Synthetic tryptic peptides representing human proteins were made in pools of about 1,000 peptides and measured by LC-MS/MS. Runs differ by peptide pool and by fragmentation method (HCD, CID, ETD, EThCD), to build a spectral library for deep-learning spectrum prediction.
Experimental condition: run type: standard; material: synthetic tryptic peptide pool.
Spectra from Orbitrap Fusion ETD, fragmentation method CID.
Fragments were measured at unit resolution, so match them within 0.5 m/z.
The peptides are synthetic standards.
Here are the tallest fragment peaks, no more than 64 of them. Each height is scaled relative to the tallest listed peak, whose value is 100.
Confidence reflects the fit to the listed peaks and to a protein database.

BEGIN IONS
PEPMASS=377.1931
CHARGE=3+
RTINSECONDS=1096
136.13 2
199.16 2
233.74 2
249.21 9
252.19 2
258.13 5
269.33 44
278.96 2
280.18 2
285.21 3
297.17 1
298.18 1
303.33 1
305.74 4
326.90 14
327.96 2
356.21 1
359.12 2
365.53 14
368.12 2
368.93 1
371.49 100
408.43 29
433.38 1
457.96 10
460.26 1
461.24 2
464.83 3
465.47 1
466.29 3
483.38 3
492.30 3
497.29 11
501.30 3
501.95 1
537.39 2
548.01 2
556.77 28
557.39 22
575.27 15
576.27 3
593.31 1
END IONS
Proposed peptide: QSVYDAYRK
P(correct): 99%
Theoretical neutral mass: 1128.5564 Da
Precursor mass error: +1.0 ppm
Share of listed intensity explained: 63%
Cleavages seen: 6 of 8
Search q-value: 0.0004
Precursor neutral mass: 1128.557 Da
Residues whose order the peaks leave open: Y7-K9
Fragment assignments: 269.33 = y4²⁺; 285.21 = y2-H2O; 305.74 = y7³⁺; 326.90 = y5²⁺; 371.49 = parent-H2O³⁺; 408.43 = y6²⁺; 457.96 = y7²⁺; 466.29 = y3; 483.38 = b8-H2O²⁺; 501.30 = y8²⁺; 575.27 = b5-H2O